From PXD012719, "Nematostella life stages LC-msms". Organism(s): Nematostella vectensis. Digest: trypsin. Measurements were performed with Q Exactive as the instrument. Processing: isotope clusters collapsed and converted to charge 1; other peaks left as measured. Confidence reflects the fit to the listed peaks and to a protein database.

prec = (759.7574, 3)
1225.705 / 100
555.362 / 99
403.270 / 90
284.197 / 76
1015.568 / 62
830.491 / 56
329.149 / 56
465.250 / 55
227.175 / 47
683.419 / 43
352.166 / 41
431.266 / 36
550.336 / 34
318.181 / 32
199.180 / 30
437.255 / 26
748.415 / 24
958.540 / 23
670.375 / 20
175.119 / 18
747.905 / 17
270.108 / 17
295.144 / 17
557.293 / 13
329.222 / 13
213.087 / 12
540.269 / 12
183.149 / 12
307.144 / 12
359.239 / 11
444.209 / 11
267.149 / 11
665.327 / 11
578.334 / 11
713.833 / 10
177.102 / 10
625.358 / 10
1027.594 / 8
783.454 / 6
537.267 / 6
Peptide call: LNDTLLLGPDPLGQFQPVAIR 99%
Matched intensity: 56%
Backbone bonds with an ion: 12 of 20
Protein: GTP-binding protein 1 (NEMVEDRAFT_v1g188687, A7SDY7)
Residues: 414-434
Species: Nematostella vectensis
Observed mass: 2276.250 Da
What each peak is:
1225.705 / 100 (y11)
555.362 / 99 (y5)
403.270 / 90 (?)
284.197 / 76 (internal-LLG)
1015.568 / 62 (y9)
830.491 / 56 (y7)
329.149 / 56 (?)
465.250 / 55 (?)
227.175 / 47 (internal-LL)
683.419 / 43 (y6)
352.166 / 41 (?)
431.266 / 36 (?)
550.336 / 34 (?)
318.181 / 32 (?)
199.180 / 30 (internal-LL-CO)
437.255 / 26 (?)
748.415 / 24 (?)
958.540 / 23 (y8)
670.375 / 20 (b6)
175.119 / 18 (y1)
747.905 / 17 (y14²⁺)
270.108 / 17 (internal-GPD)
295.144 / 17 (?)
557.293 / 13 (b5)
329.222 / 13 (?)
213.087 / 12 (internal-PD)
540.269 / 12 (b5-NH3)
183.149 / 12 (?)
307.144 / 12 (?)
359.239 / 11 (y3)
444.209 / 11 (b4)
267.149 / 11 (?)
665.327 / 11 (?)
578.334 / 11 (?)
713.833 / 10 (?)
177.102 / 10 (?)
625.358 / 10 (?)
1027.594 / 8 (?)
783.454 / 6 (b7)
537.267 / 6 (?)